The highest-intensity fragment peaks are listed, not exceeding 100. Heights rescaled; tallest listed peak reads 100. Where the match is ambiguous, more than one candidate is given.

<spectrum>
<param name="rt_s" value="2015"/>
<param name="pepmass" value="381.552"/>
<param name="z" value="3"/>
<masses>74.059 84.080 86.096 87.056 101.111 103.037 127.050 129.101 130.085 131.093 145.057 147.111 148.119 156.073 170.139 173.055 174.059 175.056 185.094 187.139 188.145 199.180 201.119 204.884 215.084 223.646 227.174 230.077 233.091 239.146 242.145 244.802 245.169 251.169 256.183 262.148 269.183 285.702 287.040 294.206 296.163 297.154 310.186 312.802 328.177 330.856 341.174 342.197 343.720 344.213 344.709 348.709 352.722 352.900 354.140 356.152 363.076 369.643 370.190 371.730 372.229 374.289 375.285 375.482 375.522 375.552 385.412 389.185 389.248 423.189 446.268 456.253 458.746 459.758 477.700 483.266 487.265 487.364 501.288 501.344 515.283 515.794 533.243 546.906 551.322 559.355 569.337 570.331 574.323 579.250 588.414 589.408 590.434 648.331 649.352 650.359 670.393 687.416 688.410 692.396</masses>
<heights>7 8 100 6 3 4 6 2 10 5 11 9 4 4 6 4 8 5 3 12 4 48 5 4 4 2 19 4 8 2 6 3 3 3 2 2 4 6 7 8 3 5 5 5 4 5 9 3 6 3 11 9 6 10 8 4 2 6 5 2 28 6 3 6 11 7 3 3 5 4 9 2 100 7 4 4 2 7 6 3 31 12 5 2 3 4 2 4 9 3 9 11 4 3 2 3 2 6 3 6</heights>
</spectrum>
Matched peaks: 147.111 = y1; 74.059 = y1^2+; 574.323 = y5; 687.416 = y6; 344.213 = y6^2+; 458.746 = y9^2+; 515.283 = y10^2+; 227.174 = b2; 456.253 = b5; 569.337 = b6; 129.101 = y1-H2O; 130.085 = y1-NH3; 670.393 = y6-NH3; 551.322 = b6-H2O; 199.180 = a2; 375.552 = precursor-H2O^3+; 173.055 = internal-GD; 230.077 = internal-GGD; 84.080 = immonium K-NH3; 86.096 = immonium L/I
Peptide: LIGGDLDGVRK
Confidence in the match: tentative, 55%
Observed mass: 1141.634 Da

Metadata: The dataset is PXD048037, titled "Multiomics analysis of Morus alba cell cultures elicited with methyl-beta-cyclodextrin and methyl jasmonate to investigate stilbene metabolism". The sample under study is from Morus alba. Sample details: material: suspension culture cells; extract: total protein, phenol extraction, tryptic digest; treatment: control (unelicited); time: 72 h. Protease used: trypsin. Instrument: 6550 iFunnel Q-TOF LC/MS, CID.